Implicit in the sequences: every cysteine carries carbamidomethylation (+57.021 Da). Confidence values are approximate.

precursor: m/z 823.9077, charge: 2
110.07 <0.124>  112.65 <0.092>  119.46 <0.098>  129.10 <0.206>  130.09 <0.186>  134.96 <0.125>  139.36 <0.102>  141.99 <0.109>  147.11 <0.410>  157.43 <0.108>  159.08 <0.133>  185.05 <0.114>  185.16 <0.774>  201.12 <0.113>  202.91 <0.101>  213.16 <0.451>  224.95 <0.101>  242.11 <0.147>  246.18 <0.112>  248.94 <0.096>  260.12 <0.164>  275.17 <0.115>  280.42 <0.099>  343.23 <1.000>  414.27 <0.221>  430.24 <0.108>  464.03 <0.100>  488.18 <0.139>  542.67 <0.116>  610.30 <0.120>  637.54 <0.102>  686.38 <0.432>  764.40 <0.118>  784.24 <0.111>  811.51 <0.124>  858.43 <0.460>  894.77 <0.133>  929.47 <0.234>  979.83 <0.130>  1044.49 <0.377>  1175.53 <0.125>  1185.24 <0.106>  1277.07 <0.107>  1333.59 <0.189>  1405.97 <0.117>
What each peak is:
y3+	343.23
a2+	185.16
y10+	858.43
b2+	213.16
y8+	686.38
y1+	147.11
y12+	1044.49
y11+	929.47
y4+	414.27
y1-H2O+	129.10
y1-NH3+	130.09
int TGT	260.12
int TGT-H2O	242.11
int TG	159.08
y13+	1175.53
int VT	201.12
y2+	246.18
Best candidate: LVTGTMDAGN[+0.9840]GGSAAPVK
Assignment confidence: 98%
Monoisotopic mass: 1645.7981 Da
Share of listed intensity explained: 63%
Cleavages seen: 10 of 17
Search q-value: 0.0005
Taxon: Mus musculus
Stretches of unproven order: L1-V2, T3-T5, G9-N10, G11-A14

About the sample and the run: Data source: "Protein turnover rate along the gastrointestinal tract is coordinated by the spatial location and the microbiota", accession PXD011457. Species: Mus musculus. Conditions of this sample: fraction: SAX fraction pH 11. Enzyme: trypsin. Fragmentation by HCD.